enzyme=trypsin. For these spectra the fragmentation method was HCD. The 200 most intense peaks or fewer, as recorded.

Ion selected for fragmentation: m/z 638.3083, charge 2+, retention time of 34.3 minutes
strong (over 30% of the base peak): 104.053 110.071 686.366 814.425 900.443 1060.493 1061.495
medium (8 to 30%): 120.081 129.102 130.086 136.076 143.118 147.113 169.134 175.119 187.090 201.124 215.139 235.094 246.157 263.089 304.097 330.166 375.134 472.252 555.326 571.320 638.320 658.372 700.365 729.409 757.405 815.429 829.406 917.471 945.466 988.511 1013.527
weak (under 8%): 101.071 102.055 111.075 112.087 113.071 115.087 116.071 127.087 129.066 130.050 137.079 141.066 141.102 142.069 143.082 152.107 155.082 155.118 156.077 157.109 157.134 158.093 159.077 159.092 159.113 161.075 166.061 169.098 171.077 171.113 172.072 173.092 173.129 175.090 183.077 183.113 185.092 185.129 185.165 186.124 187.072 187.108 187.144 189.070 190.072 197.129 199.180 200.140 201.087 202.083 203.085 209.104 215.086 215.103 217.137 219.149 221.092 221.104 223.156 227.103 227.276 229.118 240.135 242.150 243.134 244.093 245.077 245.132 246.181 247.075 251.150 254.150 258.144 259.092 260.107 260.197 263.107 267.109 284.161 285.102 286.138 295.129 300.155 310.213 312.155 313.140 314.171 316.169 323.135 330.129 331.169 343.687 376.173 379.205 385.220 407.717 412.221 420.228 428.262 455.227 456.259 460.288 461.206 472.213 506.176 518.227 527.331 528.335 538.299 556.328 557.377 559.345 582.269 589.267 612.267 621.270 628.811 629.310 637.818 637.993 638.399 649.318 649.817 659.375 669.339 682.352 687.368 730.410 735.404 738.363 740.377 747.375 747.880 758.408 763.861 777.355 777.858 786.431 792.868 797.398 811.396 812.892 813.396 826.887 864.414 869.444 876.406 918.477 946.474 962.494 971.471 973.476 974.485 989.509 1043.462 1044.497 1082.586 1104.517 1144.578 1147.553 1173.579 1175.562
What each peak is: 175.12 (y1) | 246.16 (y2) | 472.25 (y4) | 571.32 (y5) | 700.37 (y6) | 829.41 (y7) | 900.44 (y8) | 1013.53 (y9) | 1144.58 (y10) | 263.09 (b2) | 376.17 (b3) | 157.11 (y1-H2O) | 158.09 (y1-NH3) | 455.23 (y4-NH3) | 682.35 (y6-H2O) | 811.40 (y7-H2O) | 245.08 (b2-H2O) | 235.09 (a2) | 314.17 (int. LAE) | 316.17 (int. MLA) | 330.13 (int. AEE) | 102.06 (Imm-E) | 104.05 (Imm-M) | 112.09 (Imm-R-NH3)
Top hit: MMLAEEVPEAR
Certainty: 0.99
Bond coverage: 9 of 10; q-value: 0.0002; Measured neutral mass: 1274.602 Da; Order not fixed by the main ion series: P8-E9